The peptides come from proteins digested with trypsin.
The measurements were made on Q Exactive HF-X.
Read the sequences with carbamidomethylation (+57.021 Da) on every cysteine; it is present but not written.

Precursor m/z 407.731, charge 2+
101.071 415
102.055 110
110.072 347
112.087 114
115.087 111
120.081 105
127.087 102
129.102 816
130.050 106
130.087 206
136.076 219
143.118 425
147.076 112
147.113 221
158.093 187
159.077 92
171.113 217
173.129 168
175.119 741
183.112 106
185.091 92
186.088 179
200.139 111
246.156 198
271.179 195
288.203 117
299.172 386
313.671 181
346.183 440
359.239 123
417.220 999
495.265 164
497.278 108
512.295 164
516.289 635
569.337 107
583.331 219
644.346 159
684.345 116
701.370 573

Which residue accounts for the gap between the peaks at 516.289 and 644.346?
A gap of 128.057 fits glutamine (Q), residue mass 128.059.

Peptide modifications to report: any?
No reportable modification.

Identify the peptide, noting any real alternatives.
LGQQVNR (highly likely)

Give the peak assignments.
101.071 imm. Q; 112.087 imm. R-NH3; 143.118 a2; 158.093 y1-NH3; 171.113 b2; 175.119 y1; 271.179 a3; 299.172 b3; 516.289 y4; 644.346 y5; 684.345 y6-NH3; 701.370 y6

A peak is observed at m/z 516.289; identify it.
The ion at m/z 516.289 is y4, corresponding to the last 4 residues (QVNR), charge 1+.

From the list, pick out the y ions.
y1, y4, y5 and y6.

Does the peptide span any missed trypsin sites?
The peptide contains none.